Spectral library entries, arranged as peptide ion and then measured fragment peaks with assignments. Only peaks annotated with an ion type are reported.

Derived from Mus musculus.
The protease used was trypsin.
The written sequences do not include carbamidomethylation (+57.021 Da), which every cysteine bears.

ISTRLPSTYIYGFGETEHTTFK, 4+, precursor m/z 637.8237
102.055	72	immonium E
110.072	166	immonium H
120.081	681	immonium F
129.102	280	y1-H2O
130.086	170	y1-NH3
136.076	999	immonium Y
147.113	193	y1
173.128	108	a2
177.102	145	GF-CO internal
201.123	118	b2
205.098	79	GF internal
221.091	73	YG internal
221.128	55	b4-NH3(2+)
277.155	70	y2-NH3
286.140	84	PST internal
294.181	67	y2
496.281	203	y4
525.245	120	y9(2+)
598.781	146	y10(2+)
627.291	287	y11(2+)
633.333	110	y5
708.824	315	y12(2+)
762.377	66	y6
856.493	198	b8
863.425	159	y7
991.555	122	a9
1019.550	343	b9
1049.489	212	y9
1104.636	56	a10
1132.629	68	b10
1253.579	121	y11
1416.639	68	y12
Probability correct: 99%

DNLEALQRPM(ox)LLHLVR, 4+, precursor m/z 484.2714
102.055	999	immonium E
110.072	299	immonium H
175.119	754	y1
213.050	186	b2-NH3
230.077	562	b2
262.668	272	y4(2+)
387.271	222	y3
488.297	366	y12(3+)
524.334	444	y4
575.845	160	y9(2+)
607.877	311	y10-CH4SO(2+)
639.878	575	y10(2+)
664.419	201	y11-CH4SO(2+)
696.412	249	y11(2+)
699.933	463	y12-CH4SO(2+)
731.935	530	y12(2+)
774.408	374	b13(2+)
796.451	224	y13(2+)
Probability correct: 99%

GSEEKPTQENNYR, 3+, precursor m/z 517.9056
101.071	176	immonium Q
102.055	335	immonium E
117.066	484	a2
127.050	177	b2-H2O
136.075	159	immonium Y
145.060	376	b2
175.119	296	y1
189.086	183	SE-CO internal
199.072	62	SE-H2O internal
217.082	91	SE internal
229.093	94	NN internal
240.134	284	EK-H2O internal
256.092	158	b3-H2O
258.145	72	EK internal
338.181	93	y2
403.186	74	y6-H2O(2+)
452.224	193	y3
502.233	72	y8-H2O(2+)
511.236	301	y8(2+)
566.269	587	y4
575.285	222	y9(2+)
630.799	110	y10-H2O(2+)
639.805	150	y10(2+)
677.291	105	y5-H2O
678.288	128	y5-NH3
695.315	648	y5
704.327	142	y11(2+)
806.349	207	y6-NH3
823.364	161	y6
924.417	144	y7
1003.452	101	y8-H2O
1004.436	201	y8-NH3
1021.471	999	y8
Probability correct: 99%

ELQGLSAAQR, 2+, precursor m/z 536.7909
101.071	317	immonium Q
102.055	132	a1
129.113	67	immonium R
141.066	140	SA-H2O internal
158.092	117	y1-NH3
159.076	178	SA internal
175.119	392	y1
186.087	73	QG internal
215.139	592	a2
225.123	186	b2-H2O
242.150	107	LQ internal
243.134	91	b2
258.144	62	GLS internal
286.152	63	y2-NH3
353.182	318	b3-H2O
374.213	165	y3
406.721	396	y8-H2O(2+)
410.203	260	b4-H2O
445.251	245	y4
514.270	69	y5-H2O
528.274	80	precursor-NH3(2+)
532.284	882	y5
645.365	177	y6
702.388	999	y7
812.432	72	y8-H2O
813.425	184	y8-NH3
830.448	446	y8
Probability correct: 99%

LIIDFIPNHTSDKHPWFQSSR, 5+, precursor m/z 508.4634
110.071	491	immonium H
120.081	687	immonium F
159.091	198	immonium W
175.119	359	y1
199.180	910	a2
201.123	96	ID-CO internal
212.103	177	PN internal
227.175	487	b2
229.119	188	ID internal
233.165	190	FI-CO internal
235.106	186	DF-CO internal
252.108	87	NH internal
256.143	141	PW-CO internal
261.158	103	FI internal
263.102	275	DF internal
284.139	188	PW internal
342.202	116	IID internal
349.186	255	y3
376.186	520	IDF internal
450.209	209	PNHT internal
454.225	743	y7(2+)
455.288	254	b4
477.239	165	y4
489.271	394	IIDF internal
513.748	100	y8-H2O(2+)
522.756	133	y8(2+)
574.359	110	a5
586.797	189	y9(2+)
602.357	178	b5
608.623	671	y15(3+)
624.308	487	y5
652.265	182	PNHTSD internal
738.351	233	y12(2+)
798.380	89	y13-NH3(2+)
806.887	201	y13(2+)
810.387	326	y6
890.422	101	y7-NH3
907.441	999	y7
912.426	184	y15(2+)
1044.499	119	y8
Probability correct: 99%